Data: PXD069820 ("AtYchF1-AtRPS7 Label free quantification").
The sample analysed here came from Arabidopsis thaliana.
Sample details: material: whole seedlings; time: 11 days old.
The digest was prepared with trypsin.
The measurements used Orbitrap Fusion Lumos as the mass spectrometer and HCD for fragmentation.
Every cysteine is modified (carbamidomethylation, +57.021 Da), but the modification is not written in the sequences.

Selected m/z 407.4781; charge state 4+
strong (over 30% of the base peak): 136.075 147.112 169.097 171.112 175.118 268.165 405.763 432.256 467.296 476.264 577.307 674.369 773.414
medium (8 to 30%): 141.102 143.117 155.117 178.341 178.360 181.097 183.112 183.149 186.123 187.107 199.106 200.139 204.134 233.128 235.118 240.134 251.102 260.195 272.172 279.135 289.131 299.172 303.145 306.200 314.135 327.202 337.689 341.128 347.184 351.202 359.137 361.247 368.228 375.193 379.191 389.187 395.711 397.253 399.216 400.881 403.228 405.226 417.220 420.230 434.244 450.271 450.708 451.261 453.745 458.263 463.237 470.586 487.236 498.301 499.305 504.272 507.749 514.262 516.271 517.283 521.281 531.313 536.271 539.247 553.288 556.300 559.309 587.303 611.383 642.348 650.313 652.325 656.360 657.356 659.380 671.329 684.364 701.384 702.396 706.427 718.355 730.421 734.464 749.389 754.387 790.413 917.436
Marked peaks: y1 147.11, y2 260.20, y3 361.25, y6 674.37, y6^2 337.69, b2 200.14, b4 368.23, b5 467.30, b8^2 397.25, y4-18 458.26, y5-18 559.31, y6-18 656.36, y8-18 917.44, y9-18^2 507.75, b2-17 183.11, b4-17 351.20, b5-17 450.27, int. APA 240.13, int. PAV 268.17, int. PTD 314.14, int. KPT 327.20, int. PTC-18 341.13, int. PTC 359.14
Best candidate: KAPAVKPTCPTDTLK 0.99
Theoretical neutral mass: 1625.8811 Da; Share of listed intensity explained: 24%; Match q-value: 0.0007; Species: Arabidopsis thaliana; Residues the ladder does not order: K1-A2, P3-A4, K6-T8, P10-D12